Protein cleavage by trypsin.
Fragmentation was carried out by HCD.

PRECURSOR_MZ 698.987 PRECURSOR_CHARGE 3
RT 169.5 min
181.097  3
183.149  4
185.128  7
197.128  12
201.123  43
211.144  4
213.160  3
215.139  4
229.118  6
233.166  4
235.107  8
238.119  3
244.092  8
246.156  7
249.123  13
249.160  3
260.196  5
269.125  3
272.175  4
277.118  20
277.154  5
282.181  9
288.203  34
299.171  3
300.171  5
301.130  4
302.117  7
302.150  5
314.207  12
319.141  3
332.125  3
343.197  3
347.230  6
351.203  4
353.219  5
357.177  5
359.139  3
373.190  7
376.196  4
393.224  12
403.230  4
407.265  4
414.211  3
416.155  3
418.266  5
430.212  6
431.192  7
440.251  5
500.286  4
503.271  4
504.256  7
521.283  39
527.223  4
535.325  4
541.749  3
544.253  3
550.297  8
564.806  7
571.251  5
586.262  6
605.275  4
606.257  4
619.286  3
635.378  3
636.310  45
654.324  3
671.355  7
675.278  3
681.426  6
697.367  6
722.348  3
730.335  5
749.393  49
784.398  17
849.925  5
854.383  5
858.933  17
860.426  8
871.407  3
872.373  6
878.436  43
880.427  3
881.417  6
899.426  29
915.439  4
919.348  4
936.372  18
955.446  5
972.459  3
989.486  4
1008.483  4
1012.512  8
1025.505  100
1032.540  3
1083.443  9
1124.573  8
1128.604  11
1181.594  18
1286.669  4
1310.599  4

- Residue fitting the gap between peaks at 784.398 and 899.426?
  Taking the difference yields 115.028, in agreement with aspartate (D), residue mass 115.027.

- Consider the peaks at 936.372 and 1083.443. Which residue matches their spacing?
  With a residue mass of 147.068, phenylalanine (F) matches the gap of 147.071.

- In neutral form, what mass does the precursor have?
  Applying (m/z − 1.00728) × 3 yields 2093.939 Da.

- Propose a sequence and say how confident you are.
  {"KSM[Oxidation]NESQDFLDSFFDLR": "99%"}

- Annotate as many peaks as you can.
  288.20: y2+, 403.23: y3+, 550.30: y4+, 697.37: y5+, 784.40: y6+, 899.43: y7+, 1012.51: y8+, 606.26: b5+, 936.37: b8+, 1083.44: b9+, 881.42: y7-H2O+, 299.17: b3-CH4SO+, 675.28: b6-H2O+, 872.37: b8-CH4SO+, 919.35: b8-NH3+
Likely co-fragmented peptide: TVLWNGPM[Oxidation]GVFEIDQFAR [z=3] - 201.12: b2+, 246.16: y2+, 314.21: b3+, 393.22: y3+, 500.29: b4+, 521.28: y4+, 636.31: y5+, 671.36: b6+, 749.39: y6+, 878.44: y7+, 915.44: b8+, 972.46: b9+, 1025.51: y8+, 1124.57: y9+, 1181.59: y10+